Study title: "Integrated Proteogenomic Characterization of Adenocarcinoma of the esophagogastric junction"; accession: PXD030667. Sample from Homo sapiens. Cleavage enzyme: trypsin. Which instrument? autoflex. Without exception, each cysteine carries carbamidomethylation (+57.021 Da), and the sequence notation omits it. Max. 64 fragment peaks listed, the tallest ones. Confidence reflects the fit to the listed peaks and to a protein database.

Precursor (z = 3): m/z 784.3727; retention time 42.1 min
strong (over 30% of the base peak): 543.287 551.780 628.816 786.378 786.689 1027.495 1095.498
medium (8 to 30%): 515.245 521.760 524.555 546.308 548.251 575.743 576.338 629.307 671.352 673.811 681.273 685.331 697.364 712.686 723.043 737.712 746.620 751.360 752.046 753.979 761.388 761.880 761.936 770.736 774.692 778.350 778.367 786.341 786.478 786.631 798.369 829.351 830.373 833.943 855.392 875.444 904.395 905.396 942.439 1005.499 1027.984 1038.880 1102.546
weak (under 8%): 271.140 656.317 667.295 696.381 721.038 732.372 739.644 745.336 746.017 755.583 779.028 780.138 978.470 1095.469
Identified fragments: 548.251 (b11²⁺), 551.780 (y9²⁺), 628.816 (y11²⁺), 673.811 (b14²⁺), 732.372 (b8-H3PO4), 761.388 (y14²⁺), 778.367 (precursor-H2O³⁺), 978.470 (y17²⁺), 1005.499 (y8), 1095.498 (b11), 1102.546 (y9)
Assignment: GPGSPPRT[Phospho]PPAPGPPSFEEQLR (35%); else GPGS[Phospho]PPRTPPAPGPPSFEEQLR (25%); else something else (40%)
Too few site-determining ions to place the modification firmly.